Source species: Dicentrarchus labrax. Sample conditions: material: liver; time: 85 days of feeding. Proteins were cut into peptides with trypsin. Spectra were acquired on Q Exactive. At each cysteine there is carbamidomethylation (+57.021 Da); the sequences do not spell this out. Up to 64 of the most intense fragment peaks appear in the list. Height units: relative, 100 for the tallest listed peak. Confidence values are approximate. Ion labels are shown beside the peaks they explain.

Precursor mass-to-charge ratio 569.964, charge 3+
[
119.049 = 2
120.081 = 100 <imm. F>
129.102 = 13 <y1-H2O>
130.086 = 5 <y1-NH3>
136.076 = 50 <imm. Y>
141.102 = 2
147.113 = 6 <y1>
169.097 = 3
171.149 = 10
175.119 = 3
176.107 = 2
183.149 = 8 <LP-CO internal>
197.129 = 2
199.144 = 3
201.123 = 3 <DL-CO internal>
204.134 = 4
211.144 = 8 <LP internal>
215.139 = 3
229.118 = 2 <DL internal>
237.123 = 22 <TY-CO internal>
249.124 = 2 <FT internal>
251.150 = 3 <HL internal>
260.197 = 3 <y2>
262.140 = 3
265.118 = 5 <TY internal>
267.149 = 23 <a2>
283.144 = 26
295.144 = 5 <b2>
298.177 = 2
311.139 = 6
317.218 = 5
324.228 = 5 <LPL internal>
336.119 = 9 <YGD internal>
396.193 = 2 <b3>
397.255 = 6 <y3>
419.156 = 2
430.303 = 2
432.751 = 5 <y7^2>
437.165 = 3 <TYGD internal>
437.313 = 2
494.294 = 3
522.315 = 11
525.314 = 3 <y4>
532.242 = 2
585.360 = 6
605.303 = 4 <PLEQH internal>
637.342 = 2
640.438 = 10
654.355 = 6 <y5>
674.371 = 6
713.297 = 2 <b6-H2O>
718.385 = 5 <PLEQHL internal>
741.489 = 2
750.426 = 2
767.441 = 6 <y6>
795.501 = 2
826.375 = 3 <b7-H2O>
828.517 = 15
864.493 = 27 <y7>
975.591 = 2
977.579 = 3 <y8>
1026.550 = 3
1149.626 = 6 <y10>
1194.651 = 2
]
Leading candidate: FFTYGDLPLEQHLK, probability 99%
Theoretical neutral mass: 1706.8668 Da; Share of listed intensity explained: 70%; Species: Dicentrarchus labrax; Order not fixed by the main ion series: G5-D6